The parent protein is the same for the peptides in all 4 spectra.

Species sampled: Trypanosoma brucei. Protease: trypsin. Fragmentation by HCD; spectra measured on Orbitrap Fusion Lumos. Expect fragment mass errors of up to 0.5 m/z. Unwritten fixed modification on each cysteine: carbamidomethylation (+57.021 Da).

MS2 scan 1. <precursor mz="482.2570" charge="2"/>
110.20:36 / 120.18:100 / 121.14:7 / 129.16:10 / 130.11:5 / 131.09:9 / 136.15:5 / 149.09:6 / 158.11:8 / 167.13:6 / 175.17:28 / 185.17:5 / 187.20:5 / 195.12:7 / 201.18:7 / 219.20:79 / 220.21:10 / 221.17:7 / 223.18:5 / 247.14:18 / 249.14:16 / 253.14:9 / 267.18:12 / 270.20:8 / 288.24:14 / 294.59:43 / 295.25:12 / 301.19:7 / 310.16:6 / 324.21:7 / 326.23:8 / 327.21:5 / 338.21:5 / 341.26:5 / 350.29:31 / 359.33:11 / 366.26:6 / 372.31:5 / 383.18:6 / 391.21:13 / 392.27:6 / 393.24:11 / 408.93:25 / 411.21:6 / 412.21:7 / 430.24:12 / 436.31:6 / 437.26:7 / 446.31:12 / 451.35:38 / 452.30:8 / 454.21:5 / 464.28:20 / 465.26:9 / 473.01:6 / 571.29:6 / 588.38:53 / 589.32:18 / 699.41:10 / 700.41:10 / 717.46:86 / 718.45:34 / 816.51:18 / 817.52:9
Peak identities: {"y1": 175.17, "y2": 288.24, "y3": 451.35, "y4": 588.38, "y4^2+": 294.59, "y5": 717.46, "y5^2+": 359.33, "y6": 816.51, "y6^2+": 408.93, "b2": 247.14, "y1-NH3": 158.11, "y2-H2O": 270.20, "y4-NH3": 571.29, "y5-H2O": 699.41, "a2": 219.20, "immonium H": 110.20, "immonium Y": 136.15, "y3 M+1": 452.30, "y4 M+1": 589.32, "y5 M+1": 718.45, "y6 M+1": 817.52}
Putative peptide: FVEHYLR
Confidence in the match: near certain
Could also be: none in contention

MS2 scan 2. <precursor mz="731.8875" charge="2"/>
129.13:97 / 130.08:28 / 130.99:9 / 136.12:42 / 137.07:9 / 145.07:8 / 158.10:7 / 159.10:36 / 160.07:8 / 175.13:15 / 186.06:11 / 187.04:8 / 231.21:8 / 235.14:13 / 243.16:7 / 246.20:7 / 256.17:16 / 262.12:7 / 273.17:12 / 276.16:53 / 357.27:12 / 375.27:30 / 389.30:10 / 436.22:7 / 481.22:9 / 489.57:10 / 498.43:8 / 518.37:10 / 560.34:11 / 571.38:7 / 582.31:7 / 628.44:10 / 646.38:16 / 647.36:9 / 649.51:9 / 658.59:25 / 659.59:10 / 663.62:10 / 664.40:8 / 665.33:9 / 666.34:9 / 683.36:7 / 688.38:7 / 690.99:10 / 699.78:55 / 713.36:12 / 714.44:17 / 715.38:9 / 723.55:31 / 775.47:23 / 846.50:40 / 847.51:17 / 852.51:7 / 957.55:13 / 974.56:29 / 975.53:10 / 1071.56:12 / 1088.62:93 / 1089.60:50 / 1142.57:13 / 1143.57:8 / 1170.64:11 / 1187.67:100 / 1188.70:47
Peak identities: {"y1": 175.13, "y3": 389.30, "y4": 518.37, "y5": 646.38, "y6": 775.47, "y7": 846.50, "y8": 974.56, "y9": 1088.62, "y10": 1187.67, "y11^2+": 658.59, "b3": 375.27, "b6": 688.38, "y1-NH3": 158.10, "y5-H2O": 628.44, "y8-NH3": 957.55, "y9-NH3": 1071.56, "y11-H2O^2+": 649.51, "b3-H2O": 357.27, "y2 or b2": 276.16, "b10-NH3 or y10-NH3": 1170.64, "y7 M+1": 847.51, "y8 M+1": 975.53, "y9 M+1": 1089.60, "y10 M+1": 1188.70}
Putative peptide: FKVNQAEQEITR
Confidence in the match: near certain
Could also be: none in contention

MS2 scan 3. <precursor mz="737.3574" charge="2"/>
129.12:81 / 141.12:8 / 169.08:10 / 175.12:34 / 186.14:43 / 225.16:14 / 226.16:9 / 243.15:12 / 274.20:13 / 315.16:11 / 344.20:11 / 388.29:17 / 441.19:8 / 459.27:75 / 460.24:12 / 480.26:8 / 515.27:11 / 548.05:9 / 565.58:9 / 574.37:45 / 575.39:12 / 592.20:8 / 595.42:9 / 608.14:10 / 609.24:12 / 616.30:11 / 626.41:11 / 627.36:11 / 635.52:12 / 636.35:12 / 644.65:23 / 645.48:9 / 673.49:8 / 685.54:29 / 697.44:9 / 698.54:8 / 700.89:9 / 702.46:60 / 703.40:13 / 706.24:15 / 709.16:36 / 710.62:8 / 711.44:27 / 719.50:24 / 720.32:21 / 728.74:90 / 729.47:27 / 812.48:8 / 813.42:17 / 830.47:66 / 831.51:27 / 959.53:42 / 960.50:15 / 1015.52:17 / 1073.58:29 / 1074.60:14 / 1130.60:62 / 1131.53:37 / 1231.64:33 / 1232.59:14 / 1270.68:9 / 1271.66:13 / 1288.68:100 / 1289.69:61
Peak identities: {"y1": 175.12, "y2": 274.20, "y3": 388.29, "y4": 459.27, "y5": 574.37, "y6": 702.46, "y7": 830.47, "y8": 959.53, "y8^2+": 480.26, "y9": 1073.58, "y10": 1130.60, "y11": 1231.64, "y12": 1288.68, "y13^2+": 709.16, "b2": 186.14, "b3": 243.15, "b4": 344.20, "b6": 515.27, "b10": 1015.52, "y7-H2O": 812.48, "y7-NH3": 813.42, "y12-H2O": 1270.68, "b2-NH3": 169.08, "b3-H2O": 225.16, "b7-H2O": 626.41, "b7-NH3": 627.36, "y11^2+ or a7": 616.30, "y12-NH3 or a13": 1271.66, "parent-H2O^2+": 728.74, "y4 M+1": 460.24, "y5 M+1": 575.39, "y6 M+1": 703.40, "y7 M+1": 831.51, "y8 M+1": 960.50, "y9 M+1": 1074.60, "y10 M+1": 1131.53, "y11 M+1": 1232.59, "y12 M+1": 1289.69}
Putative peptide: GKGTGNEQQDANVR
Confidence in the match: near certain
Could also be: none in contention

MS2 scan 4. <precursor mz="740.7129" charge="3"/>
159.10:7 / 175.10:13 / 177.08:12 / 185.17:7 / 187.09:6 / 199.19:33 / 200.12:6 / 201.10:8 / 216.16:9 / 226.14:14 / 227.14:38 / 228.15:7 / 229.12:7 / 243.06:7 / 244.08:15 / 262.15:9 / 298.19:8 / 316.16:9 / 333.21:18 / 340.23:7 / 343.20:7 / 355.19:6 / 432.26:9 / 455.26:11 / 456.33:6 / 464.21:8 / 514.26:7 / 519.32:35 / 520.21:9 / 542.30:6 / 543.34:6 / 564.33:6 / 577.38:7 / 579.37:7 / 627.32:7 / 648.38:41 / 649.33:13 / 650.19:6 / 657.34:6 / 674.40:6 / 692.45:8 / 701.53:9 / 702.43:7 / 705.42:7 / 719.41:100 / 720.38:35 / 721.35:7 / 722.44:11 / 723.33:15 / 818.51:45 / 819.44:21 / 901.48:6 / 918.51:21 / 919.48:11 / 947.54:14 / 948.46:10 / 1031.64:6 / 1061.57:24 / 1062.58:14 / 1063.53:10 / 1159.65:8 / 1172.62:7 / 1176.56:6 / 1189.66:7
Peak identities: {"y1": 175.10, "y2": 262.15, "y3": 333.21, "y4": 432.26, "y5": 519.32, "y6": 648.38, "y7": 719.41, "y8": 818.51, "y9": 947.54, "y10": 1061.57, "y11": 1189.66, "b2": 227.14, "b3": 340.23, "b4": 455.26, "b5": 542.30, "b8": 918.51, "b9": 1031.64, "b10": 1159.65, "y2-H2O": 244.08, "y3-NH3": 316.16, "y11-NH3": 1172.62, "b8-NH3": 901.48, "a2": 199.19, "y5 M+1": 520.21, "y6 M+1": 649.33, "y7 M+1": 720.38, "y8 M+1": 819.44, "b8 M+1": 919.48, "y9 M+1": 948.46, "y10 M+1": 1062.58}
Putative peptide: LLLDSFNDLQNEVAESVASR
Confidence in the match: near certain
Could also be: none in contention

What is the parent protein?
Uncharacterized protein (Tb08.5H5.720, Q57UI2).